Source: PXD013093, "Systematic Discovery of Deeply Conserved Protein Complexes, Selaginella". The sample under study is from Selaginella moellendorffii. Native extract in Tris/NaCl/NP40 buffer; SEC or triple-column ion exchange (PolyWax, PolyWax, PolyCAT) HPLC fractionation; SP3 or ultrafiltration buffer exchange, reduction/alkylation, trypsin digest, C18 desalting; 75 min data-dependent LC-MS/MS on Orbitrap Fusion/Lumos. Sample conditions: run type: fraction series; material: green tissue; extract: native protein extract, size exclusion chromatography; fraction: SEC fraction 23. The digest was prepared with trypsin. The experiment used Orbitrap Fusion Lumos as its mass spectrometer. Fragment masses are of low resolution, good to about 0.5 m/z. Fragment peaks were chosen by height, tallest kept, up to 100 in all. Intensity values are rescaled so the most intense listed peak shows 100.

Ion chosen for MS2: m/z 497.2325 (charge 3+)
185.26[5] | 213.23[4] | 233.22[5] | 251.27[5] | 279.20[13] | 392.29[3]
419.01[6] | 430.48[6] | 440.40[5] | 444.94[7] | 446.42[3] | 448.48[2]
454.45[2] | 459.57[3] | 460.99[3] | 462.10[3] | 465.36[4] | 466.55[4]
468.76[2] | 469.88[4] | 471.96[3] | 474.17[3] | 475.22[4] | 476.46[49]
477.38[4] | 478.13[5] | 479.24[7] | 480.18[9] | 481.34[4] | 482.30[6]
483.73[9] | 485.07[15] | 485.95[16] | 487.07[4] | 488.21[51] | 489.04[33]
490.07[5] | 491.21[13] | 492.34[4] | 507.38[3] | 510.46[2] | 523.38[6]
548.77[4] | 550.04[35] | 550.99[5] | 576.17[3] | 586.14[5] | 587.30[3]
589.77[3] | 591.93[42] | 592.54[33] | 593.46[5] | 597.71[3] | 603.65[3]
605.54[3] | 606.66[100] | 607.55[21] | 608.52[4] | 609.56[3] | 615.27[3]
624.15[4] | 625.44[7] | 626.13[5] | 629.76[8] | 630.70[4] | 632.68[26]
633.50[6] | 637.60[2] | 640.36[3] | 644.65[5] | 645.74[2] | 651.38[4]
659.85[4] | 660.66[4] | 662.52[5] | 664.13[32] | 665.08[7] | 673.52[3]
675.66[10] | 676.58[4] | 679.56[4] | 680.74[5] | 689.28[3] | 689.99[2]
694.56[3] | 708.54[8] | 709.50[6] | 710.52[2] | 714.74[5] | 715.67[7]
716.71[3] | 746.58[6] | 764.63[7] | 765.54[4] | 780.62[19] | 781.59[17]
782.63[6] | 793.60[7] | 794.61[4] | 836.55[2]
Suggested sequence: YDLDFKDQSSSGK
Match confidence: confident
Other possibilities: nothing close
Chemical formula: C64H96N16O25
Calculated mass: 1488.6733 Da
Precursor error: +1.6 ppm
Matched intensity: 24%
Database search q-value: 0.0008
Neutral mass: 1488.676 Da
Fragment annotation:
b2 279.20
y9-NH3²⁺ or y9-H2O²⁺ 483.73
prec-H2O³⁺ 491.21
y10²⁺ 550.04
y11²⁺ 606.66
y12²⁺ 664.13
y7 708.54